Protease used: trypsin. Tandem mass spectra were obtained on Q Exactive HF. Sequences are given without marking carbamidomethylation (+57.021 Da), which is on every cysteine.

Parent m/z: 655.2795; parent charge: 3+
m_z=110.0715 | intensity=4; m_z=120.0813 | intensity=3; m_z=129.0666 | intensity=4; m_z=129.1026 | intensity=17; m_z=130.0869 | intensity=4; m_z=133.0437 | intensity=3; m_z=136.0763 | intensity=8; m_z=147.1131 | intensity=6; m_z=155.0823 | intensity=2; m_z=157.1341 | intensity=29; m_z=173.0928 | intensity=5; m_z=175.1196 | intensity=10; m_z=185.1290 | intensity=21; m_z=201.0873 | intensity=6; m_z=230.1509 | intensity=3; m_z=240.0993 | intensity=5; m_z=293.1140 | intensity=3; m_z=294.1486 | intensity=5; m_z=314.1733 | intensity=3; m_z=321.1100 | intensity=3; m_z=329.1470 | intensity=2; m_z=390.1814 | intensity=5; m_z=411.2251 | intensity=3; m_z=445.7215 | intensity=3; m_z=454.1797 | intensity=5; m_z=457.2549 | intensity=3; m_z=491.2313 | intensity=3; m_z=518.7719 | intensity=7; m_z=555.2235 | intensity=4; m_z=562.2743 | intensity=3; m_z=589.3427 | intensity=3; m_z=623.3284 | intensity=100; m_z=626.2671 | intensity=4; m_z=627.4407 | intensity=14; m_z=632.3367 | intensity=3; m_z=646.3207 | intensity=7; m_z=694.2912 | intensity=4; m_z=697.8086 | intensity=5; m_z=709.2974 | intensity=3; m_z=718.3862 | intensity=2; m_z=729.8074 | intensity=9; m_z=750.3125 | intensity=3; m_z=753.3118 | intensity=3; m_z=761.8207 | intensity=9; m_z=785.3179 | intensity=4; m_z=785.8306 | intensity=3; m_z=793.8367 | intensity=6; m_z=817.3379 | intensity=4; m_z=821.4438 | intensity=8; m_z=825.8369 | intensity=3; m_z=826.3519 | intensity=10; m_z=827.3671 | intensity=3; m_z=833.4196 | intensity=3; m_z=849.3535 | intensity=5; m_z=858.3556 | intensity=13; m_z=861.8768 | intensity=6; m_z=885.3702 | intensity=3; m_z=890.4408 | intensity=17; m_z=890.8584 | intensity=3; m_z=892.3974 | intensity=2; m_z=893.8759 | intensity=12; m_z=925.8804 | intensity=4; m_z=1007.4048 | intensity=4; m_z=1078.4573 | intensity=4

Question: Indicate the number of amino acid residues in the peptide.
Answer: Residues: 16.

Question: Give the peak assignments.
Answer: y1 147.1131, y2 294.1486, y3 454.1797, y4 555.2235, y5 626.2671, y13++ 825.8369, y15++ 925.8804, b2 185.1290, b3 314.1733, y1-H2O 129.1026, y1-NH3 130.0869, y2-CH4SO 230.1509, y3-CH4SO 390.1814, y4-CH4SO 491.2313, y13-CH4SO++ 793.8367, y15-CH4SO++ 893.8759, a2 157.1341, internal AEQ 329.1470, imm(C(cam)) 133.0437, imm(Y) 136.0763

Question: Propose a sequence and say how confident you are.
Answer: LAEQAERYDDM[+15.9949]ATCM[+15.9949]K
Certainty: 0.99
Alternative assignments: none

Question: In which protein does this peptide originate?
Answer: 14-3-3 protein theta (YWHAQ, P27348), residues 12 to 27.

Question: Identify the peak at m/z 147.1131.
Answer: m/z 147.1131 = y1; the last residue (K), charge 1+.